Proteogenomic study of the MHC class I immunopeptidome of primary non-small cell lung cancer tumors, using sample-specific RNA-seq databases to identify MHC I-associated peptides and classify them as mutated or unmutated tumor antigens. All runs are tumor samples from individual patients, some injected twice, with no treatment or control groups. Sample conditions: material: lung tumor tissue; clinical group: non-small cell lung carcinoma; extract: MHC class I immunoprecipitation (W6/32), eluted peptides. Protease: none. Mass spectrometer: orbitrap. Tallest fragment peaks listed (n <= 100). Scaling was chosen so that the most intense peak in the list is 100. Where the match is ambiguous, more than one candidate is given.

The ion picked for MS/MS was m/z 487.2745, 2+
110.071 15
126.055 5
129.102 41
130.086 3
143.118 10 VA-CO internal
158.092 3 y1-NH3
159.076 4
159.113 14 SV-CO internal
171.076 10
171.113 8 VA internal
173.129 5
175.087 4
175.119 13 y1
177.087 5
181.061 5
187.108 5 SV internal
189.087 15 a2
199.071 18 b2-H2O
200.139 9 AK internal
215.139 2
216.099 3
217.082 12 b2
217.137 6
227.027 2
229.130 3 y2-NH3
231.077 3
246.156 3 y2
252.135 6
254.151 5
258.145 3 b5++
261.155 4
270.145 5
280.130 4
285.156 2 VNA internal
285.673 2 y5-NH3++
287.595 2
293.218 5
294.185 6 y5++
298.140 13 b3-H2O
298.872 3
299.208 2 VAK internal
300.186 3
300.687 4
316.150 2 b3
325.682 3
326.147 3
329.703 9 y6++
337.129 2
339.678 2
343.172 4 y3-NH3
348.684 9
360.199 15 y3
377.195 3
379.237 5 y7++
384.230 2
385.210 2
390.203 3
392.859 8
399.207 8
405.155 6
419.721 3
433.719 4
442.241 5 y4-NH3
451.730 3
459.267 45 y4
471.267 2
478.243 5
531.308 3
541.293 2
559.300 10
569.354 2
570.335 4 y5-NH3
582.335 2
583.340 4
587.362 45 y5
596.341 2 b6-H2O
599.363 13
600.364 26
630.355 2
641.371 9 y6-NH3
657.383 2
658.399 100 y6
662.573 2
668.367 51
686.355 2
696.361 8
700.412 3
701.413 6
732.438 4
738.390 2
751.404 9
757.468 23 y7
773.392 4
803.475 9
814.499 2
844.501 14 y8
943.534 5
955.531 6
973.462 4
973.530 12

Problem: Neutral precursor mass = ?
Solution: It comes to 972.534 Da, via (m/z − 1.00728) × 2.

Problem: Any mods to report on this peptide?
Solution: No reportable modification.

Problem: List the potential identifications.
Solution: ESVAKVNAR [confident, 99%]

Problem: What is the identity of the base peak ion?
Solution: The ion observed at m/z 658.399 is y6. It represents the last 6 residues (AKVNAR), charge 1+.

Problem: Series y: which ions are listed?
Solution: y1, y2, y3, y4, y5, y6, y7 and y8.